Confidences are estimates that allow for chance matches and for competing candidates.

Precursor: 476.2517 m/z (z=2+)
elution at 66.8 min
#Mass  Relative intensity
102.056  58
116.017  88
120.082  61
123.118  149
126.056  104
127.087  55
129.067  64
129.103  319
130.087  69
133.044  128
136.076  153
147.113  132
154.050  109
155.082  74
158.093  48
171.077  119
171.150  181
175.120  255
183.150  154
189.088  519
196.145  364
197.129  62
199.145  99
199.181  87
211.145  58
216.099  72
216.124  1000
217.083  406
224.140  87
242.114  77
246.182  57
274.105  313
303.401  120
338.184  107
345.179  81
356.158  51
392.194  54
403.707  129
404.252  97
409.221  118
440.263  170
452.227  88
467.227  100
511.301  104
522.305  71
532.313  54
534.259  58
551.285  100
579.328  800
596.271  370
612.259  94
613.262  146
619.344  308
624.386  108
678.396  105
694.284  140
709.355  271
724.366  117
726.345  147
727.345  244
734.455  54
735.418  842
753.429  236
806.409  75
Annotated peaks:
102.056  E immonium
136.076  Y immonium
158.093  y1-NH3
175.120  y1
189.088  a2
217.083  b2
274.105  b3
392.194  y3-NH3
409.221  y3
522.305  y4
579.328  y5
678.396  y6
735.418  y7
Candidate sequences:
1. SEGVGLYAR: high
Chemical formula: C41H66N12O14
Share of listed intensity explained: 34%
From protein: NAD-dependent protein deacylase Sirt4 (Sirt4, Q8IRR5)
Taxon: Drosophila melanogaster
Order not shown by the fragments: S1-E2, Y7-A8

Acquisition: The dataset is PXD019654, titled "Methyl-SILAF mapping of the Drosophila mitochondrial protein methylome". Species: Drosophila melanogaster. Enzymatic digestion was performed using trypsin. The spectra were recorded with HCD fragmentation.